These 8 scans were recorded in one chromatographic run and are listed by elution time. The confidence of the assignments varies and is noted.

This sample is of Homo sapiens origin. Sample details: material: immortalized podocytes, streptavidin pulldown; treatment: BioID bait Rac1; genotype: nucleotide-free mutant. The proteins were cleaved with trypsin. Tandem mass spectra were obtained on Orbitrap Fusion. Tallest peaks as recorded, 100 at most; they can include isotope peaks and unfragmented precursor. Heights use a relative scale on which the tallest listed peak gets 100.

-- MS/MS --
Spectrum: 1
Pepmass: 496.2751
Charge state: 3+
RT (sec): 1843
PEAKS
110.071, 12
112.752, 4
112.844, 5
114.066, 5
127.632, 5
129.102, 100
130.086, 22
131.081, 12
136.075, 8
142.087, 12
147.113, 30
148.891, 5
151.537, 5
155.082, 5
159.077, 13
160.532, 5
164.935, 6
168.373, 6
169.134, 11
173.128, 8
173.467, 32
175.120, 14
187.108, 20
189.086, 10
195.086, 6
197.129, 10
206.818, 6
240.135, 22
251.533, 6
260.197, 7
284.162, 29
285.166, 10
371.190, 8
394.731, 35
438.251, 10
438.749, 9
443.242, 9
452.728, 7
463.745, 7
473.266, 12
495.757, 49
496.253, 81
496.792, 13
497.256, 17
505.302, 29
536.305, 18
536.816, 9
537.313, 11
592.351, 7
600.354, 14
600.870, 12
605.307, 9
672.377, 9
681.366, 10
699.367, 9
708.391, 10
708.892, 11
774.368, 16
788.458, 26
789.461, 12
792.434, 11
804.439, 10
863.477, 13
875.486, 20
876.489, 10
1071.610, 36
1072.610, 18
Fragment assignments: 147.11 y(1) +K; 260.20 y(2) +L; 505.30 y(5) +SGT; 788.46 y(7) +PK(+58.01); 394.73 y(7)²⁺; 875.49 y(8) +S; 438.25 y(8)²⁺; 1071.61 y(10) +PV; 536.31 y(10)²⁺; 600.35 y(11)²⁺ +K; 708.39 y(13)²⁺ +SE; 159.08 b(2) +AS; 699.37 b(7); 129.10 y(1)-H2O; 130.09 y(1)-NH3; 681.37 b(7)-H2O; 605.31 b(12)-H2O²⁺; 131.08 a(2); 284.16 int. PVS; 285.17 int. PVS+i; 438.75 y(8)²⁺+i; 708.89 y(13)²⁺+i; 789.46 y(7)+i; 876.49 y(8)+i; 1072.61 y(10)+i
Candidates:
  ASEKPVSPK(+58.01)SGTLK - 0.75
  anything else - 0.25

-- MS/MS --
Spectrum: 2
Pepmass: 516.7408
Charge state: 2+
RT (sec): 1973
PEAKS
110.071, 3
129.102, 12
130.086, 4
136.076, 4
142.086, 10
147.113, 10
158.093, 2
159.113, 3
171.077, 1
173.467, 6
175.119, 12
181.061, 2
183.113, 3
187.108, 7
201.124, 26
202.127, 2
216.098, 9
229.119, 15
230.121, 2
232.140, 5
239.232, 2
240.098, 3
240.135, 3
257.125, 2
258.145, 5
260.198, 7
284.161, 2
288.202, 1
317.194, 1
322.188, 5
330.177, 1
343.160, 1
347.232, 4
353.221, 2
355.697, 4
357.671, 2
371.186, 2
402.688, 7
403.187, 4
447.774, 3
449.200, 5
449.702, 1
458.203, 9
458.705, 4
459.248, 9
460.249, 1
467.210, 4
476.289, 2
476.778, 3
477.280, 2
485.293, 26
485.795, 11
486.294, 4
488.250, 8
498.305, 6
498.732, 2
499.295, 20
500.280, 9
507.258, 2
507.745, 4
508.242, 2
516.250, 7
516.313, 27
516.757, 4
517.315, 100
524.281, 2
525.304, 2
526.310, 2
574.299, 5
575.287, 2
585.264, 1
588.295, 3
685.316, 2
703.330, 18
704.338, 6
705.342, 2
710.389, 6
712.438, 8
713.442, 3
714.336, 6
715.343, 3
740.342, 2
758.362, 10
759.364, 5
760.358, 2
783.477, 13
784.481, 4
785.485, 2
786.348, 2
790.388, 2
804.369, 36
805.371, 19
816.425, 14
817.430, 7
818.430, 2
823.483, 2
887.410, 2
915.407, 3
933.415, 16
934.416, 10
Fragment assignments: 175.12 y(1) +R; 322.19 y(2) +F; 459.25 y(3) +H; 588.30 y(4) +E; 703.33 y(5) +S(+27.99); 804.37 y(6) +T; 402.69 y(6)²⁺; 933.42 y(7) +E; 467.21 y(7)²⁺; 229.12 b(2) +VE; 158.09 y(1)-NH3; 685.32 y(5)-H2O; 343.16 y(5)-H2O²⁺; 786.35 y(6)-H2O; 915.41 y(7)-H2O; 458.20 y(7)-H2O²⁺; 201.12 a(2); 507.75 precursor-H2O²⁺; 110.07 imm. H; 202.13 a(2)+i; 230.12 b(2)+i; 403.19 y(6)²⁺+i; 458.71 y(7)-H2O²⁺+i; 460.25 y(3)+i; 508.24 precursor-H2O²⁺+i; 704.34 y(5)+i; 705.34 y(5)+2i; 805.37 y(6)+i; 934.42 y(7)+i
Candidates:
  VETS(+27.99)EHFR - 0.90

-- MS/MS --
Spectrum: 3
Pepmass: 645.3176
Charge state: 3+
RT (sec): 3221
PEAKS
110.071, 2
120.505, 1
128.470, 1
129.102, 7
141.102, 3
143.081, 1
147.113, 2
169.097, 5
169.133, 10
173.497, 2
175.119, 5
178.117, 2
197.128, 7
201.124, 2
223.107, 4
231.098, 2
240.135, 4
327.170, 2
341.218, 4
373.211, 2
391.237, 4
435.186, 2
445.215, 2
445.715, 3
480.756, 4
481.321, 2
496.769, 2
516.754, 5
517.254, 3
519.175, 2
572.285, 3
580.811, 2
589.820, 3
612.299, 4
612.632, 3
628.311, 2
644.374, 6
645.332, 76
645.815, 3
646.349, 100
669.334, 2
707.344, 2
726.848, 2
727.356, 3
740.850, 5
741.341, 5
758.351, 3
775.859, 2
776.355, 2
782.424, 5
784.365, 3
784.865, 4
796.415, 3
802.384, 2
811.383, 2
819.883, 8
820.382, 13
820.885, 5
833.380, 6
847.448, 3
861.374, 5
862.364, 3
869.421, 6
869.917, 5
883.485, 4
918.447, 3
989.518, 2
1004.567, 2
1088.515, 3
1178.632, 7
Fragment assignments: 175.12 y(1) +R; 572.29 y(6); 861.37 y(9) +SS(+27.99)S; 1088.52 y(11) +NI; 740.85 y(15)²⁺; 784.37 y(16)²⁺ +S; 819.88 y(17)²⁺ +A; 869.42 y(18)²⁺ +V; 612.30 y(19)³⁺ +P; 197.13 b(2) +VP; 480.76 b(10)²⁺; 580.81 b(12)²⁺ +IS; 775.86 y(16)-NH3²⁺; 811.38 y(17)-NH3²⁺; 169.13 a(2); 110.07 imm. H; 612.63 y(19)³⁺+i; 776.36 y(16)-NH3²⁺+i; 784.87 y(16)²⁺+i; 820.38 y(17)²⁺+i; 820.89 y(17)²⁺+2i; 869.92 y(18)²⁺+i
Candidates:
  VPVASPSAHNISS(+27.99)SGGAPDR - 0.40
  VPVASPSAHNISSS(+27.99)GGAPDR - 0.40
  VPVASPSAHNIS(+27.99)SSGGAPDR - 0.10
  anything else - 0.10
Positional isomers that this scan does not fully resolve.

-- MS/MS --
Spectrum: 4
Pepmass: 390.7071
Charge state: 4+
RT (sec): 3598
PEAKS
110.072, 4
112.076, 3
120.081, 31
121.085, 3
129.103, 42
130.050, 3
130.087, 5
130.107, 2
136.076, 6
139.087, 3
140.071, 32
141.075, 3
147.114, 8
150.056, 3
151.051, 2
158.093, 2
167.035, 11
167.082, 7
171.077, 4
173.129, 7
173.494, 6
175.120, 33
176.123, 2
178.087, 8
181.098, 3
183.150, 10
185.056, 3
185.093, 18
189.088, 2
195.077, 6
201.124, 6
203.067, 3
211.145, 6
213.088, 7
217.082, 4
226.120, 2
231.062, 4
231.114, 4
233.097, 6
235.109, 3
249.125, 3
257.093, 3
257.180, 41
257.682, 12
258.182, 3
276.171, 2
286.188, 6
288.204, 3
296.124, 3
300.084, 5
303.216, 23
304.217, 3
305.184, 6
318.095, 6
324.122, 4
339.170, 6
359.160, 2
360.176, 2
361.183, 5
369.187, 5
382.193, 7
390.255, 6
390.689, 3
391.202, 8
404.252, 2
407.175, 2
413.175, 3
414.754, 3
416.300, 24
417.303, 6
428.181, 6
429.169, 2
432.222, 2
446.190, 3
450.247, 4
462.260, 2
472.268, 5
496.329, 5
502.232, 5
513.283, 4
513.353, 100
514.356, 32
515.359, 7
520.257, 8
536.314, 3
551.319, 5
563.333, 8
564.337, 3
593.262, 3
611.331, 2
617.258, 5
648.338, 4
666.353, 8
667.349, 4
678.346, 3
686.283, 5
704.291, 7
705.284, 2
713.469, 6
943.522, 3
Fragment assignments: 175.12 y(1) +R; 303.22 y(2) +K; 416.30 y(3) +I; 513.35 y(4) +P; 257.18 y(4)²⁺; 713.47 y(6) +SL; 414.75 y(7)²⁺ +D; 943.52 y(8) +D; 472.27 y(8)²⁺; 536.31 y(9)²⁺ +K; 213.09 b(2) +ET(-18.01); 158.09 y(1)-NH3; 286.19 y(2)-NH3; 496.33 y(4)-NH3; 195.08 b(2)-H2O; 324.12 b(3)-H2O; 185.09 a(2); 173.13 int. SL-CO; 183.15 int. LP-CO; 185.06 int. DS-H2O; 201.12 int. SL; 203.07 int. DS; 211.15 int. LP; 231.06 int. DD; 276.17 int. FK; 300.08 int. DDS-H2O; 318.10 int. DDS; 359.16 int. KDD; 391.20 int. FKD; 446.19 int. KDDS; 120.08 imm. F; 121.09 imm. F+i; 176.12 y(1)+i; 257.68 y(4)²⁺+i; 258.18 y(4)²⁺+2i; 304.22 y(2)+i; 417.30 y(3)+i; 514.36 y(4)+i; 515.36 y(4)+2i
Candidates:
  ET(-18.01)EFKDDSLPIKR - 0.50
  E(-18.01)TEFKDDSLPIKR - 0.30
  anything else - 0.20
Positional isomers that this scan does not fully resolve.

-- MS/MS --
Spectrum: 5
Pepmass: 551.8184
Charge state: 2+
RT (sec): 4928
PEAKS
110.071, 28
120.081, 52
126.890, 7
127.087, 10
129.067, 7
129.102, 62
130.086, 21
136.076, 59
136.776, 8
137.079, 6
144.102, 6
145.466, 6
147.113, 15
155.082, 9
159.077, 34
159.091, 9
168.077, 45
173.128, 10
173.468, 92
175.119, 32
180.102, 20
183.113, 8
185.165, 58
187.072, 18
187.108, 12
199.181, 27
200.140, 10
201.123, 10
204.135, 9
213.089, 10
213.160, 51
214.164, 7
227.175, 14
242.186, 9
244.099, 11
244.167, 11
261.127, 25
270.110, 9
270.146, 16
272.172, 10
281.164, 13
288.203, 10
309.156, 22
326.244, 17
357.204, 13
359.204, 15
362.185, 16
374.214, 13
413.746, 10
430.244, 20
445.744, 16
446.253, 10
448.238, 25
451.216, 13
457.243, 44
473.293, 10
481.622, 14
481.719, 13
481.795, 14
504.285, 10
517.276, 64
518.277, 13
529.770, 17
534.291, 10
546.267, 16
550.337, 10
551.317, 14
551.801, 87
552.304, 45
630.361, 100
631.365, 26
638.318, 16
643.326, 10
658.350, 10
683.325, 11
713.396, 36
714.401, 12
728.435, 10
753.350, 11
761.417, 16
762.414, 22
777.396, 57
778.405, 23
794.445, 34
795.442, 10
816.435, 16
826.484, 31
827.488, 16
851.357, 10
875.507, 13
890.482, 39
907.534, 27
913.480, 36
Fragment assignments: 175.12 y(1) +R; 272.17 y(2) +P; 359.20 y(3) +S; 430.24 y(4) +A; 517.28 y(5) +S; 630.36 y(6) +L; 777.40 y(7) +M(+15.99); 890.48 y(8) +L; 445.74 y(8)²⁺; 213.16 b(2) +VL; 326.24 b(3) +L; 713.40 y(7)-CH4SO; 826.48 y(8)-CH4SO; 413.75 y(8)-CH4SO²⁺; 185.17 a(2); 374.21 int. LLM(+15.99); 214.16 b(2)+i; 518.28 y(5)+i; 631.37 y(6)+i; 714.40 y(7)-CH4SO+i; 778.41 y(7)+i; 827.49 y(8)-CH4SO+i
Candidates:
  VLLM(+15.99)LSASPR - 0.80
  VLIM(+15.99)LSASPR - 0.15
I/L variants: identical fragment masses.

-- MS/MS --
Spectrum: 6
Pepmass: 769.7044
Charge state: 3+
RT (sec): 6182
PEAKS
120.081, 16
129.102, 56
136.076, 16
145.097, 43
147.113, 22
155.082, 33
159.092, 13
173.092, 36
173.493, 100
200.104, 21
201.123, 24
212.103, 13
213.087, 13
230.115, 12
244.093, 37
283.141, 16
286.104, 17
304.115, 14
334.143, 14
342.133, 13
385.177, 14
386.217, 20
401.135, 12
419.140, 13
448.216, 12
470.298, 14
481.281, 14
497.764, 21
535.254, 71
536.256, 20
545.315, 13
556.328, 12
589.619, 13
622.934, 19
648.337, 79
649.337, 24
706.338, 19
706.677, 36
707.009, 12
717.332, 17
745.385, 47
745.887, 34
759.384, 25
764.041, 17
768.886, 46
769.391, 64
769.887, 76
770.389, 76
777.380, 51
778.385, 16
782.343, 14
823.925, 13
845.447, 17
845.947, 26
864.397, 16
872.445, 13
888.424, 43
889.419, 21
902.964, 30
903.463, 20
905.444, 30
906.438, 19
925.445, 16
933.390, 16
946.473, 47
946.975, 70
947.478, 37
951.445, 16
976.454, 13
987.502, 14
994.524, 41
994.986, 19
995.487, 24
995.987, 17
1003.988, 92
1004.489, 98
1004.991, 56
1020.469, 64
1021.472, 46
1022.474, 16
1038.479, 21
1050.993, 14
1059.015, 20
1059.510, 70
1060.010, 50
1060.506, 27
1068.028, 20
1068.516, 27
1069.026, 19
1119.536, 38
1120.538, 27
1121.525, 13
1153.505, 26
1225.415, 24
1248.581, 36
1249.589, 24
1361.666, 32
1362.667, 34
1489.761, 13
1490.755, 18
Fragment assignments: 147.11 y(1) +K; 448.22 y(4) +N(-17.03)GF; 535.25 y(5) +S; 648.34 y(6) +L; 777.38 y(7) +E; 905.44 y(8) +Q; 1020.47 y(9) +D; 1119.54 y(10) +V; 1248.58 y(11) +E; 1361.67 y(12) +L; 1489.76 y(13) +K; 745.39 y(13)²⁺; 845.45 y(15)²⁺ +TV; 902.96 y(16)²⁺ +D; 946.47 y(17)²⁺ +S; 1003.99 y(18)²⁺ +D; 1068.03 y(19)²⁺ +Q; 173.09 b(2) +AT; 129.10 y(1)-H2O; 888.42 y(8)-NH3; 994.99 y(18)-H2O²⁺; 1059.02 y(19)-H2O²⁺; 1059.51 y(19)-NH3²⁺; 155.08 b(2)-H2O; 283.14 b(3)-H2O; 145.10 a(2); 764.04 precursor-NH3³⁺; 201.12 int. TV; 212.10 int. TQ-H2O; 230.12 int. TQ; 244.09 int. QD; 286.10 int. SDT-H2O; 304.12 int. SDT; 419.14 int. DSDT; 470.30 int. VKLE; 120.08 imm. F; 536.26 y(5)+i; 649.34 y(6)+i; 745.89 y(13)²⁺+i; 778.39 y(7)+i; 845.95 y(15)²⁺+i; 889.42 y(8)-NH3+i; 903.46 y(16)²⁺+i; 946.98 y(17)²⁺+i; 947.48 y(17)²⁺+2i; 995.49 y(18)-H2O²⁺+i; 995.99 y(18)-H2O²⁺+2i; 1004.49 y(18)²⁺+i; 1004.99 y(18)²⁺+2i; 1021.47 y(9)+i; 1022.47 y(9)+2i; 1060.01 y(19)-NH3²⁺+i; 1060.51 y(19)-NH3²⁺+2i; 1120.54 y(10)+i; 1249.59 y(11)+i; 1362.67 y(12)+i; 1490.76 y(13)+i
Candidates:
  ATQDSDTVKLEVDQELSN(-17.03)GFK - 0.70
  anything else - 0.30

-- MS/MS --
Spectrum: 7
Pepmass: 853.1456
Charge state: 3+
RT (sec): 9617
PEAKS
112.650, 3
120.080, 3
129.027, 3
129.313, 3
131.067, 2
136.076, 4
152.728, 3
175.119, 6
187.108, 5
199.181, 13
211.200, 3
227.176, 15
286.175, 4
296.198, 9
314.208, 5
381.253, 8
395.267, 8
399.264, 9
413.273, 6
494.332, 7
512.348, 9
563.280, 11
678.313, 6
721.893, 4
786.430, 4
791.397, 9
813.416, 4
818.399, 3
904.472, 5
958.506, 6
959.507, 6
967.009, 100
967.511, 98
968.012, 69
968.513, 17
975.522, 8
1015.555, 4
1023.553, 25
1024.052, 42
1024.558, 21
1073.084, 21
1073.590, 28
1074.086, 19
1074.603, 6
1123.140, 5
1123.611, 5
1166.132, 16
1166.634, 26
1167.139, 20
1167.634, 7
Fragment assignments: no assignments
Candidates: no confident match

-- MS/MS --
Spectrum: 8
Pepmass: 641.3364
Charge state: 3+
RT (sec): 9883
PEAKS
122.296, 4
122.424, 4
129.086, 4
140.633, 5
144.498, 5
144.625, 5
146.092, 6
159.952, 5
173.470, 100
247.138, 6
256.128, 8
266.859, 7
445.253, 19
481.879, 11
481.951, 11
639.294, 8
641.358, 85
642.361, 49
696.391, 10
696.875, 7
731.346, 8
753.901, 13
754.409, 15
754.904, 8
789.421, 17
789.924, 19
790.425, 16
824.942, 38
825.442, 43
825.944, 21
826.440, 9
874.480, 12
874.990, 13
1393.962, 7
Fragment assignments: 445.25 y(5); 639.29 y(7) +GD(+21.98); 696.39 y(14)²⁺; 753.90 y(15)²⁺ +D; 789.42 y(16)²⁺ +A; 824.94 y(17)²⁺ +A; 874.48 y(18)²⁺ +V; 256.13 b(3)-H2O; 754.41 y(15)²⁺+i; 754.90 y(15)²⁺+2i; 789.92 y(16)²⁺+i; 790.43 y(16)²⁺+2i; 825.44 y(17)²⁺+i; 825.94 y(17)²⁺+2i; 826.44 y(17)²⁺+3i; 874.99 y(18)²⁺+i
Candidates:
  SSVAADVISLLLNGDGGVGR and a sodium ion in place of a proton (+21.982 Da), position not fixed by the fragments - 0.40
  anything else - 0.60